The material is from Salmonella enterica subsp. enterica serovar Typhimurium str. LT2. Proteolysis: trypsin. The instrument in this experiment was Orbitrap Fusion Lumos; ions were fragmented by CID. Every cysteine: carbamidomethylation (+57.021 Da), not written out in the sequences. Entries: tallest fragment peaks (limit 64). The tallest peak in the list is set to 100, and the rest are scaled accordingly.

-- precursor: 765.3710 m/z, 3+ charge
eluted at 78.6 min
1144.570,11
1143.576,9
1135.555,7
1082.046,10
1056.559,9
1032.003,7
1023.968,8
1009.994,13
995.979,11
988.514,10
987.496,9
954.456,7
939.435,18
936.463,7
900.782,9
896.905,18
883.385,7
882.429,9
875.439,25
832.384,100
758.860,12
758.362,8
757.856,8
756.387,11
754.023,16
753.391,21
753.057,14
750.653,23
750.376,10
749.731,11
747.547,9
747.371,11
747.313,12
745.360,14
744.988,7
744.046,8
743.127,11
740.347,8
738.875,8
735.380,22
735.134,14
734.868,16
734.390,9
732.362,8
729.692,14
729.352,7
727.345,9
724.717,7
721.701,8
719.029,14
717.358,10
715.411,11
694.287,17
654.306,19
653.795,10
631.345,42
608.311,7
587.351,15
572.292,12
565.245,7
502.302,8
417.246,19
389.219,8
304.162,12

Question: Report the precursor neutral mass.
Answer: It is 2293.091 Da, since (m/z − 1.00728) × 3 gives that value.

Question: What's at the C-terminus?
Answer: Arginine [R].

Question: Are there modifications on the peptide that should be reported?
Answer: Yes (oxidation on M11).

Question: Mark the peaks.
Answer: 304.162 y2, 389.219 b3, 417.246 y3, 502.302 b4, 587.351 y5, 631.345 b5, 654.306 y11++, 715.411 y6, 745.360 b6-NH3, 757.856 y13-H2O++, 758.362 y13-H2O++ isotope, 758.860 y13-H2O++ 2nd isotope, 832.384 y14++, 875.439 y7, 896.905 y15++, 987.496 b8, 1009.994 y17++, 1135.555 y9

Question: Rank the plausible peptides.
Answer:
* FQLLEMPQGDM(ox)LCQGLIER (95%)

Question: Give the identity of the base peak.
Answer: m/z 832.384 corresponds to y14++, i.e. the last 14 residues (MPQGDMLCQGLIER), charge 2+.